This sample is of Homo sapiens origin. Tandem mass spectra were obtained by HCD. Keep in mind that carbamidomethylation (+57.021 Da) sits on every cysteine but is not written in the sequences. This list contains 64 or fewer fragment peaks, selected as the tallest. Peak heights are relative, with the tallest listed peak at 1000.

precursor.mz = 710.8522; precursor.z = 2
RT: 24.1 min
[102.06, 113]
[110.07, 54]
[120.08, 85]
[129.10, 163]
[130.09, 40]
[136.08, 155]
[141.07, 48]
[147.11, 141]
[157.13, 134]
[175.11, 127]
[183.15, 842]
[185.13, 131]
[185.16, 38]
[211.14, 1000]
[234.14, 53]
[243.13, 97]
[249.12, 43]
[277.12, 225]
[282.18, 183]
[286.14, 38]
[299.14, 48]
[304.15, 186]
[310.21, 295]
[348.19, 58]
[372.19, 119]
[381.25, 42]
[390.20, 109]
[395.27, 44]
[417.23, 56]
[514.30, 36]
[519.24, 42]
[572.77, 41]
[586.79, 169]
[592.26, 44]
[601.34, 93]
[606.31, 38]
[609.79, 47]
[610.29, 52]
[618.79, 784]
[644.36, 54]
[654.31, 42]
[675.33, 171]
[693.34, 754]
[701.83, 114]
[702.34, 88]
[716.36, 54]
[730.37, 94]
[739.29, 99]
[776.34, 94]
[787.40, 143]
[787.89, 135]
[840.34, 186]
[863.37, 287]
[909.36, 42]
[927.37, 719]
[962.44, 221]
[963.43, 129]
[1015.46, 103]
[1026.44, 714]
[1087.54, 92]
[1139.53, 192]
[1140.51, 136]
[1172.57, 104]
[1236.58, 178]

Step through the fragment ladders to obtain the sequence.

The 2+ precursor ion, m/z 710.8522, has neutral mass 1419.690 Da.

y ions in order from the C-terminus, measured from water plus a proton (19.018):
y1 147.11: +128.09 = K
y2 234.14: +87.03 = S
y3 348.19: +114.05 = N
y5 592.26: +244.07 = possibly D + E, or M(+15.99) + P
y6 739.29: +147.03 = M(+15.99)
y7 840.34: +101.05 = T
y8 927.37: +87.03 = S
y9 1026.44: +99.07 = V
y10 1139.53: +113.09 = L/I
y11 1236.58: +97.05 = P
Between the last y ion and the whole peptide (MH+): 184.12 = possibly A + L/I

b series, reading in from the N-terminus, initial value a proton (1.007):
b2 185.13: +184.12 = possibly A + L/I
b3 282.18: +97.05 = P
b4 395.27: +113.09 = L/I

Reading, N- to C-terminus: <184.12>PLVSTM(ox)<244.07>NSK (unresolved stretches are given as masses). L stands for leucine or isoleucine, which have the same mass.

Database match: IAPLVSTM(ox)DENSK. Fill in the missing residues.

IA accounts for the 184.12 gap (calc. 184.121).
DE accounts for the 244.07 gap (calc. 244.070).
The peptide's calculated mass is 1419.692 Da.

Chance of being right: 99%
Marked peaks:
m/z 102.06: immonium E
m/z 129.10: y1-H2O
m/z 130.09: y1-NH3
m/z 147.11: y1
m/z 157.13: a2
m/z 185.13: b2
m/z 234.14: y2
m/z 282.18: b3
m/z 310.21: PLV internal
m/z 348.19: y3
m/z 381.25: APLV internal
m/z 395.27: b4
m/z 586.79: y11-CH4SO++
m/z 592.26: y5
m/z 609.79: y11-H2O++
m/z 610.29: y11-NH3++
m/z 618.79: y11++
m/z 654.31: y12++
m/z 702.34: prec-NH3++
m/z 739.29: y6
m/z 776.34: y7-CH4SO
m/z 840.34: y7
m/z 863.37: y8-CH4SO
m/z 909.36: y8-H2O
m/z 927.37: y8
m/z 962.44: y9-CH4SO
m/z 1026.44: y9
m/z 1139.53: y10
m/z 1236.58: y11